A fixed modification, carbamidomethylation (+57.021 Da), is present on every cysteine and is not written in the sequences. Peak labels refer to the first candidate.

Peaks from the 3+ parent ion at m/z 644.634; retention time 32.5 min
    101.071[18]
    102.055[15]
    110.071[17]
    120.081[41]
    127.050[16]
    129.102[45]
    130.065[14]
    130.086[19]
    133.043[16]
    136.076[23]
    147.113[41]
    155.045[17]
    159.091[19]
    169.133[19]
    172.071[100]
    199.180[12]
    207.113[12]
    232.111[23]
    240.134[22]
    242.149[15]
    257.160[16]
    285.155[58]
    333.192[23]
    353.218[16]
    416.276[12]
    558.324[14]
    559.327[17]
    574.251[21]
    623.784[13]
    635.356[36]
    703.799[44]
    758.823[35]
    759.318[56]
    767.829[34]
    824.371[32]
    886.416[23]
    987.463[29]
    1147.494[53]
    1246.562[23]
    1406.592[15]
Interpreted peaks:
mz,ion
101.071,immonium Q
102.055,immonium E
129.102,y1-H2O
130.086,y1-NH3
133.043,immonium C(cam)
147.113,y1
155.045,b2-NH3
159.091,immonium W
172.071,b2
242.149,int LQ
257.160,a3
285.155,b3
333.192,y2
574.251,y10²⁺
623.784,y11²⁺
703.799,y12²⁺
758.823,y13-H2O²⁺
759.318,y13-NH3²⁺
767.829,y13²⁺
824.371,y14²⁺
886.416,y8
987.463,y9
1147.494,y10
1246.562,y11
1406.592,y12
Rank 1: GNLLQCVCTGN(-nh3)GRGEWK
Conf.: 65%
Other contenders: something unlisted (35%)
Measured neutral mass: 1930.880 Da

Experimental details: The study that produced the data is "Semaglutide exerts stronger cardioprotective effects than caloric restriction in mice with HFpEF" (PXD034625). Material from Mus musculus was analysed. Aged female mice were fed a high-fat diet with angiotensin II infusion to model HFpEF, then treated with semaglutide, vehicle or pair feeding, and compared with chow controls. Left ventricle and plasma proteomes were measured. The sample: material: blood plasma. Proteins were cut into peptides with trypsin. Fragmentation technique: HCD.